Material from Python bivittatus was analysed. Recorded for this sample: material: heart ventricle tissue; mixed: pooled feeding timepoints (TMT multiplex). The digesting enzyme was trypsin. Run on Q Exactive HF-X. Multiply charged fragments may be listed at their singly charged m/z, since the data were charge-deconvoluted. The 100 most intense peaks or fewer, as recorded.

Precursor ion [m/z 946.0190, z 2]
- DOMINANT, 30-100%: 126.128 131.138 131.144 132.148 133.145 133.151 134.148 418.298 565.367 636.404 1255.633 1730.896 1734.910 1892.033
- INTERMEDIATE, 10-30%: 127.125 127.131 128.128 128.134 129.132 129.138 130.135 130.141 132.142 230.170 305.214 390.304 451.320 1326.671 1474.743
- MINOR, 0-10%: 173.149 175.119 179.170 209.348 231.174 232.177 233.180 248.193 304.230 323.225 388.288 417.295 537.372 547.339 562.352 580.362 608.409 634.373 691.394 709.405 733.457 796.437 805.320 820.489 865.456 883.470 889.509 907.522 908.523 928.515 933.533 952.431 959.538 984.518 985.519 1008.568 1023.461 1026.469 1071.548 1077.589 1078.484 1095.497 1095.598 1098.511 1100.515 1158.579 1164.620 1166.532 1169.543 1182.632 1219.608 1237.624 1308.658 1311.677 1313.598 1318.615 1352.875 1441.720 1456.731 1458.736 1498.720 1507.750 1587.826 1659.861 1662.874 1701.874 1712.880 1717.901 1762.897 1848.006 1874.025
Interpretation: [TMTpro]-LFAPSSTSSEEK[TMTpro] - almost certain, 99%
Mods: a TMTpro tag on the N-terminus and a TMTpro tag on K12
Chemical formula: C71[13C]14H137N15[15N]4O28
Theoretical neutral mass: 1890.0232 Da
Mass error: +0.2 ppm
Bonds covered: 11 of 11
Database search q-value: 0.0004
Source protein: FUN14 domain-containing protein 2 (FUNDC2, A0A9F2R1K6)
Position in protein: 77-88
Neutral mass: 1890.023 Da
Peak assignments: 1255.63 (y9), 636.40 (b3), 134.15 (tag reporter), 131.14 (tag reporter), 418.30 (b1), 133.15 (tag reporter), 132.15 (tag reporter), 565.37 (b2), 133.15 (tag reporter), 131.14 (tag reporter), 126.13 (tag reporter), 132.14 (tag reporter), 129.13 (tag reporter), 130.14 (tag reporter), 129.14 (tag reporter), 128.13 (tag reporter), 130.14 (tag reporter), 127.13 (tag reporter), 128.13 (tag reporter), 127.13 (tag reporter), 451.32 (y1), 305.21 (whole tag), 1326.67 (y10), 390.30 (a1), 580.36 (y2), 883.47 (y5), 796.44 (y4), 1071.55 (y7), 608.41 (a3), 537.37 (a2), 709.41 (y3), 1237.62 (y9-H2O), 1158.58 (y8), 820.49 (b5), 1311.68 (b10), 985.52 (y6 13C), 984.52 (y6), 1008.57 (b7), 1095.60 (b8), 562.35 (y2-H2O), 1308.66 (y10-H2O), 1182.63 (b9), 889.51 (b6-H2O), 865.46 (y5-H2O), 691.39 (y3-H2O), 1077.59 (b8-H2O), 907.52 (b6), 733.46 (b4), 1164.62 (b9-H2O)